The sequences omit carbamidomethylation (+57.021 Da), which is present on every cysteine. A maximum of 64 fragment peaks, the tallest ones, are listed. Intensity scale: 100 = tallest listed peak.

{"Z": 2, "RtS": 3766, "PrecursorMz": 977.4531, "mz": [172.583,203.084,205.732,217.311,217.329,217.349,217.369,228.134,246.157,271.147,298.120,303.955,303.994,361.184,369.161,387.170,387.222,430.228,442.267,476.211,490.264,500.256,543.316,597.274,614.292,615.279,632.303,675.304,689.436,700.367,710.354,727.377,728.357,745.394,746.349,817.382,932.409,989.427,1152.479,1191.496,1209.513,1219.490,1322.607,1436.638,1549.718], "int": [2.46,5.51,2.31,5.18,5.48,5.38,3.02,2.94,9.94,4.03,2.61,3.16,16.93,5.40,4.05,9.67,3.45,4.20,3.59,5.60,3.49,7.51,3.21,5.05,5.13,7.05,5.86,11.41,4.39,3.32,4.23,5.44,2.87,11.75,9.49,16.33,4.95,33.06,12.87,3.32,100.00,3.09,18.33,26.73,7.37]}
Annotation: y2 +AR = 246.157, y3 +D = 361.184, y4 +D = 476.211, y6 +AQ = 675.304, y7 +A = 746.349, y8 +A = 817.382, y9 +D = 932.409, y10 +G = 989.427, y11 +Y = 1152.479, y12 +G = 1209.513, y13 +I = 1322.607, y14 +N = 1436.638, y15 +L = 1549.718, b2 +AM = 203.084, b6 = 632.303, b7 +I = 745.394, y12-H2O = 1191.496, b4-H2O = 387.170, b5-H2O = 500.256, b6-H2O = 614.292, b6-NH3 = 615.279, b7-H2O = 727.377, b7-NH3 = 728.357, LN internal = 228.134, TTLN internal = 430.228, TLNI internal = 442.267
Call: AMTTLNIGYGDAAAQDDAR (99%)
PTMs: none
Calculated mass: 1952.8898 Da
Share of listed intensity explained: 80%
Protein's organism: Danio rerio
Precursor neutral mass: 1952.892 Da
Stretches of unproven order: A1-M2, A14-Q15, A18-R19

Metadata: Sample organism: Danio rerio. The sample: material: photoreceptor outer segments (retina); genotype: bbs1 knockout; time: adult, 5 months; extract: sucrose gradient enriched outer segments. Cleavage enzyme: trypsin. How were the spectra acquired? On Q Exactive HF, using HCD.